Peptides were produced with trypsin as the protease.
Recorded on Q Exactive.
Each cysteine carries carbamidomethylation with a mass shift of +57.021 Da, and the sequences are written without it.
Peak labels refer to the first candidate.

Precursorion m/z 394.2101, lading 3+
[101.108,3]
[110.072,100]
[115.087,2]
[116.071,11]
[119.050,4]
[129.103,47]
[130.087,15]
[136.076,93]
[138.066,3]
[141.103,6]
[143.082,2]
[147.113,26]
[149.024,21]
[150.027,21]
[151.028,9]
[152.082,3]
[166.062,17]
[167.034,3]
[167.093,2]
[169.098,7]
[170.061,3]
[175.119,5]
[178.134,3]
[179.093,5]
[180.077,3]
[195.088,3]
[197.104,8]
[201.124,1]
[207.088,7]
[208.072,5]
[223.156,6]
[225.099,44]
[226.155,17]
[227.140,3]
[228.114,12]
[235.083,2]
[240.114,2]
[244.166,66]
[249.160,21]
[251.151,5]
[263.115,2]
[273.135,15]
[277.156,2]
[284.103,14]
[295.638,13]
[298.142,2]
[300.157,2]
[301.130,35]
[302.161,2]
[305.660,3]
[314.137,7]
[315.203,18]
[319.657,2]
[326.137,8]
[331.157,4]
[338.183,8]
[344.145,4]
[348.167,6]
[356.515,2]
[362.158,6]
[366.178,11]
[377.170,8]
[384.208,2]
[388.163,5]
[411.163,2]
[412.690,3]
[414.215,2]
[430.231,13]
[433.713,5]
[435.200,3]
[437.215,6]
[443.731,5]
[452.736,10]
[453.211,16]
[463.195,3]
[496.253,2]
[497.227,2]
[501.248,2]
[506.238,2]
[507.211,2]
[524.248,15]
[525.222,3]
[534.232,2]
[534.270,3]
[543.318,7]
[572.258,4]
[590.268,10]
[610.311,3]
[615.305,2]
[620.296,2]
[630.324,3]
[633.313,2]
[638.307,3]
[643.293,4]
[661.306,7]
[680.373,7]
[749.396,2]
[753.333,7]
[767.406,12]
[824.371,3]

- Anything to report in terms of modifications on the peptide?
  Negative.

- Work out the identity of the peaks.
    147.113 y1
  244.166 y2
  315.203 y3
  430.231 y4
  543.318 y5
  680.373 y6
  767.406 y7
  384.208 y7^2
  452.736 y8^2
  302.161 y8^3
  534.270 y9^2
  356.515 y9^3
  277.156 b2
  414.215 b3
  501.248 b4
  638.307 b5
  319.657 b5^2
  433.713 b7^2
  129.103 y1-H2O
  130.087 y1-NH3
  226.155 y2-H2O
  227.140 y2-NH3
  749.396 y7-H2O
  443.731 y8-H2O^2
  620.296 b5-H2O
  249.160 a2
  610.311 a5
  141.103 internal AP-CO
  169.098 internal AP
  197.104 internal HS-CO
  207.088 internal HS-H2O
  223.156 internal HI-CO
  225.099 internal HS
  251.151 internal HI
  273.135 internal YH-CO
  300.157 internal IDA
  301.130 internal YH
  338.183 internal SHI
  344.145 internal HSH-H2O
  362.158 internal HSH
  366.178 internal HID
  388.163 internal YHS
  437.215 internal HIDA
  453.211 internal SHID
  525.222 internal YHSH
  101.108 immonium K
  110.072 immonium H
  136.076 immonium Y

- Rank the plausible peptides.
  {"IYHSHIDAPK": 0.99}